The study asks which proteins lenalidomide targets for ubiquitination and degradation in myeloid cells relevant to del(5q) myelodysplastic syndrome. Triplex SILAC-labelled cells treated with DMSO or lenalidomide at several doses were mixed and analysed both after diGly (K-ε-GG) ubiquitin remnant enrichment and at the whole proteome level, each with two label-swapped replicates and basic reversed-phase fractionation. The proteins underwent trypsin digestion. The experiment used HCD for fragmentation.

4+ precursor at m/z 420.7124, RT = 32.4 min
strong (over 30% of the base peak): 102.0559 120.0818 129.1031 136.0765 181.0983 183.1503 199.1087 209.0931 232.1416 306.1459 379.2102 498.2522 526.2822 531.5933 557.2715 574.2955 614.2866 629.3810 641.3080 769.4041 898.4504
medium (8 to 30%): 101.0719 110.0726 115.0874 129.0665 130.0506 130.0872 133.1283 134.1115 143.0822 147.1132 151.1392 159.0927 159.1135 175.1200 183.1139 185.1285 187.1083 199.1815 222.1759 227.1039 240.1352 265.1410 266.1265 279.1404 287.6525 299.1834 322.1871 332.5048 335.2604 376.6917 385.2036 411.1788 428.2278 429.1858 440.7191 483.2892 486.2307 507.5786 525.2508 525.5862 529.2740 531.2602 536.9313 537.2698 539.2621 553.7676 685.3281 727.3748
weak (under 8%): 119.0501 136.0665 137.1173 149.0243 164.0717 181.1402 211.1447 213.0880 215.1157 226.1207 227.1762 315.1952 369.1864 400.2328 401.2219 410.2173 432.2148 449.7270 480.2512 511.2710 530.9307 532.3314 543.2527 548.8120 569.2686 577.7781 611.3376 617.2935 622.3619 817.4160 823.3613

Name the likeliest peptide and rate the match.
- AAREEQPEKDFFGR | 99%

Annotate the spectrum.
101.0719 -> imm. Q | 102.0559 -> imm. E | 115.0874 -> a2 | 120.0818 -> imm. F | 143.0822 -> b2 | 175.1200 -> y1 | 215.1157 -> y2-NH3 | 232.1416 -> y2 | 279.1404 -> b5++ | 299.1834 -> b3 | 332.5048 -> y8+++ | 376.6917 -> y6-NH3++ | 379.2102 -> y3 | 385.2036 -> y6++ | 400.2328 -> a4 | 410.2173 -> b4-H2O | 428.2278 -> b4 | 440.7191 -> y7-H2O++ | 449.7270 -> y7++ | 486.2307 -> internal AREE | 498.2522 -> y8++ | 526.2822 -> y4 | 529.2740 -> a5 | 536.9313 -> y13+++ | 539.2621 -> b5-H2O | 543.2527 -> internal REEQ | 553.7676 -> y9-NH3++ | 557.2715 -> b5 | 569.2686 -> b10-NH3++ | 577.7781 -> b10++ | 617.2935 -> internal PEKDF | 641.3080 -> y5 | 685.3281 -> b6 | 769.4041 -> y6 | 898.4504 -> y7

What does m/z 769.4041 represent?
What appears at m/z 769.4041 is y6, namely the last 6 residues (KDFFGR), charge 1+.

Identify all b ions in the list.
b2, b3, b4, b5, b6 and b10.